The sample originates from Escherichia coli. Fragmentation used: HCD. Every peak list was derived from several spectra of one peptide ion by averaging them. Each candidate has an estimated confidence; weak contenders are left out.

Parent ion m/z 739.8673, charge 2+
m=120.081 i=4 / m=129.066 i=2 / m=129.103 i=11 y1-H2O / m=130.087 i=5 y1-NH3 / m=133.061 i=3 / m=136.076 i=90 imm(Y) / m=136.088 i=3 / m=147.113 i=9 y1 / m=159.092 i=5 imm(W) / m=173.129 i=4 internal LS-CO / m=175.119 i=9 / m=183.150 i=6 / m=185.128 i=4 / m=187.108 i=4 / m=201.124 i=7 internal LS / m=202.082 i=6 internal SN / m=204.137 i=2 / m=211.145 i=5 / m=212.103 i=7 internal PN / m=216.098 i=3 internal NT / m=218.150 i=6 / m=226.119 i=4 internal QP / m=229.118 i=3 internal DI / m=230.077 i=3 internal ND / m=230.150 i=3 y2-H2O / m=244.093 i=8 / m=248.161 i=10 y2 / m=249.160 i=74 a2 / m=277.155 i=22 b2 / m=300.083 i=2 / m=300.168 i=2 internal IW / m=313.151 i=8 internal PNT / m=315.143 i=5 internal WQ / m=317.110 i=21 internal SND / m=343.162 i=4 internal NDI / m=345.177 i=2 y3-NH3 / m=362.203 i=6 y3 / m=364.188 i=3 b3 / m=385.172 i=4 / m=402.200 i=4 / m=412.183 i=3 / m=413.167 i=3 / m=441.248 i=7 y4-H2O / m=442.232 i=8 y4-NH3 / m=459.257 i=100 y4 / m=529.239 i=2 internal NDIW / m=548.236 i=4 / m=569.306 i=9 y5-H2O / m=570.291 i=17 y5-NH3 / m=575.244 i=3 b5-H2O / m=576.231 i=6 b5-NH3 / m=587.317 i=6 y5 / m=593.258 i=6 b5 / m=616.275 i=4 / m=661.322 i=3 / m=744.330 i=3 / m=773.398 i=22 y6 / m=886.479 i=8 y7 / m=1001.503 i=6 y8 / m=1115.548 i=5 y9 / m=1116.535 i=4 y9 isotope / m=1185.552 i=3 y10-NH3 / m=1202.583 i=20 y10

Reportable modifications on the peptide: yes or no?
No, none.

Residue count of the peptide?
The peptide is 12 residues long.

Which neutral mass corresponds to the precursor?
The value is 1477.720 Da, the product of (m/z − 1.00728) and 2.

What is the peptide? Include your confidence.
YLSNDIWQPNTK (confident, 99%)

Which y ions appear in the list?
y1, y2, y3, y4, y5, y6, y7, y8, y9 and y10.